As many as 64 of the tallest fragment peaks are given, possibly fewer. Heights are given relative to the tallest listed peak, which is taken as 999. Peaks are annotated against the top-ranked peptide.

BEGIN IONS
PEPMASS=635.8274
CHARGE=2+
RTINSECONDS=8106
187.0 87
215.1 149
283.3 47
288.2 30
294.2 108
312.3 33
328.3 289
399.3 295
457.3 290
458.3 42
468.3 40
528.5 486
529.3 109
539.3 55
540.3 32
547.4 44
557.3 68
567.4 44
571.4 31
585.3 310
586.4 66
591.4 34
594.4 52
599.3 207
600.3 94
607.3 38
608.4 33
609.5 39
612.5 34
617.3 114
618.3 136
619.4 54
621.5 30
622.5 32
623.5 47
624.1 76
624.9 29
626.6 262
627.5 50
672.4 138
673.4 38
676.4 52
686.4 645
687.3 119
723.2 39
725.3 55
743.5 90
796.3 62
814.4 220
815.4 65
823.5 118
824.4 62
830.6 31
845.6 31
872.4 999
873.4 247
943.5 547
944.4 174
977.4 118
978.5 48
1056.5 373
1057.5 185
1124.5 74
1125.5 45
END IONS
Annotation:
- y2, 294.2
- y3, 457.3
- y5, 599.3
- y6, 686.4
- y7, 872.4
- y8, 943.5
- y9, 1056.5
- y9++, 529.3
- b2, 215.1
- b3, 328.3
- b4, 399.3
- b5, 585.3
- b6, 672.4
- b7, 743.5
- b8, 814.4
- b9, 977.4
- b10, 1124.5
- b5-H2O, 567.4
- b7-H2O, 725.3
- b8-H2O, 796.3
- a2, 187.0
- a5, 557.3
- parent-H2O++, 626.6
- y3 M+1, 458.3
- b5 M+1, 586.4
- y5 M+1, 600.3
- b6 M+1, 673.4
- y6 M+1, 687.3
- b8 M+1, 815.4
- y7 M+1, 873.4
- y8 M+1, 944.4
- b9 M+1, 978.5
- y9 M+1, 1057.5
- b10 M+1, 1125.5
First choice: DVLAWSAAYFK - 99%
PTMs: none
Elemental formula: C62H87N13O16
Monoisotopic mass: 1269.6394 Da
Error: +0.7 ppm
Explained intensity: 78%
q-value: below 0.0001
Precursor neutral mass: 1269.640 Da

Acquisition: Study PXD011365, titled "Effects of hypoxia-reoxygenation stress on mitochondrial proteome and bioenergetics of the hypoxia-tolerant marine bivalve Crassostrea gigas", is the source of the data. The sample derives from Magallana gigas. Conditions of this sample: material: gill mitochondria; extract: phosphoprotein-enriched mitochondrial proteins. The peptides come from proteins digested with trypsin. The spectra were recorded with CID fragmentation. Fragments were measured at unit resolution, so match them within 0.5 m/z.